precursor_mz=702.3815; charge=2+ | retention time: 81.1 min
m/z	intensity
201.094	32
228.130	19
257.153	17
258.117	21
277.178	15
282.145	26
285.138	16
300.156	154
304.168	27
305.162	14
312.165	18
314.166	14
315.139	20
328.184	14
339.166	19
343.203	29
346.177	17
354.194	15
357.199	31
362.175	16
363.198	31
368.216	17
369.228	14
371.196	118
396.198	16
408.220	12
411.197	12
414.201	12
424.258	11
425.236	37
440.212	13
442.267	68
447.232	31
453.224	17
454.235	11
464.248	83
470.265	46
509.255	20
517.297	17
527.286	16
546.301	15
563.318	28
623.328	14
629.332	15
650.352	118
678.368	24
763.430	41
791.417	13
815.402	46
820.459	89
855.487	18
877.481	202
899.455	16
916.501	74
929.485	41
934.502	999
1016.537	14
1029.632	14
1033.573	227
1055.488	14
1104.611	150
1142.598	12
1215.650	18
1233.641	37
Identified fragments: b3-H2O (282.145), b3 (300.156), y3-NH3 (346.177), y3 (363.198), b4 (371.196), a5 (442.267), y4 (464.248), b5 (470.265), b6 (527.286), y5 (563.318), y6 (650.352), y7 (763.430), y8 (820.459), y9 (877.481), y10-H2O (916.501), y10 (934.502), y11-NH3 (1016.537), y11 (1033.573), y12 (1104.611), y13-H2O (1215.650), y13 (1233.641)
Best candidate: GIEAVGGGLSVTSTR - confident, 99%
PTMs: none; Molecular formula: C58H102N18O22; Monoisotopic mass: 1402.7416 Da; Error: +4.9 ppm; Intensity explained: 76%; Bonds covered: 11 of 14

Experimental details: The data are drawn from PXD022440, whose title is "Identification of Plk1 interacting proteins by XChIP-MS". Source organism: Xenopus laevis. Sample conditions: material: chromatin immunoprecipitate from sperm nuclei replicated in egg extract; extract: formaldehyde cross-linked chromatin immunoprecipitation, in-gel tryptic digest. Enzyme used for proteolysis: trypsin. The peptides were measured on TripleTOF 4600.